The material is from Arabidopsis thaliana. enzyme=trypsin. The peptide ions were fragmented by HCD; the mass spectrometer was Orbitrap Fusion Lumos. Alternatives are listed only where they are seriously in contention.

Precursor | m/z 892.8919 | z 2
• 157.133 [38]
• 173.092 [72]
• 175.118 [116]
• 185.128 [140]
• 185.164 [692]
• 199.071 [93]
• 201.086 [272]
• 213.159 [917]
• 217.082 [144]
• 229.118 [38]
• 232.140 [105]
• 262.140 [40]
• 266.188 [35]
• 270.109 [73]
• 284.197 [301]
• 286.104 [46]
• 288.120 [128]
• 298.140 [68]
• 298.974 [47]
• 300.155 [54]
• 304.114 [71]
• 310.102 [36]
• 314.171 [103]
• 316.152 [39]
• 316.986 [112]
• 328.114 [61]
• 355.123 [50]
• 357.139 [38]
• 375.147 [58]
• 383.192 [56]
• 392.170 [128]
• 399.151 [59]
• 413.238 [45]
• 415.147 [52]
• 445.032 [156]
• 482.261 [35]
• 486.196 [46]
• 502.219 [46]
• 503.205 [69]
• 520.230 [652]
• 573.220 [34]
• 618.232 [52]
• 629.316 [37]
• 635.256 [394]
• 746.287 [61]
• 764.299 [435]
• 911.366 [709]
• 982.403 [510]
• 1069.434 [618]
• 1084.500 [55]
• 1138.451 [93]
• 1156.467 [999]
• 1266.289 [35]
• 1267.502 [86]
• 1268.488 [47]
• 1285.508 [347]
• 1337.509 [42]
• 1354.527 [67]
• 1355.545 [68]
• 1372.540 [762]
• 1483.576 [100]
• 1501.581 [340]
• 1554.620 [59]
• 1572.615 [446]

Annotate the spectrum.
175.118 y1, 232.140 y2, 392.170 y3, 520.230 y4, 635.256 y5, 764.299 y6, 911.366 y7, 982.403 y8, 1069.434 y9, 1156.467 y10, 1285.508 y11, 1372.540 y12, 1501.581 y13, 1572.615 y14, 213.159 b2, 284.197 b3, 413.238 b4, 629.316 b6, 375.147 y3-NH3, 502.219 y4-H2O, 503.205 y4-NH3, 618.232 y5-NH3, 746.287 y6-H2O, 1138.451 y10-H2O, 1267.502 y11-H2O, 1268.488 y11-NH3, 1354.527 y12-H2O, 1483.576 y13-H2O, 1554.620 y14-H2O, 266.188 b3-H2O, 482.261 b5-H2O, 185.164 a2, 157.133 internal LA-CO, 173.092 internal AE-CO, 185.128 internal LA, 199.071 internal ES-H2O, 201.086 internal AE, 217.082 internal ES, 270.109 internal AES-H2O, 286.104 internal SES-H2O, 288.120 internal AES, 304.114 internal SES, 314.171 internal LAE

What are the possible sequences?
VLAESESSAFEDQC[Carbamidomethyl]GR (0.99)

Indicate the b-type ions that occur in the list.
b2, b3, b4 and b6.

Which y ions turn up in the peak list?
y1, y2, y3, y4, y5, y6, y7, y8, y9, y10, y11, y12, y13 and y14.

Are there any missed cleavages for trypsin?
It has none.

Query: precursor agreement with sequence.
We calculate m/z 892.8914, so the error is +0.5 ppm.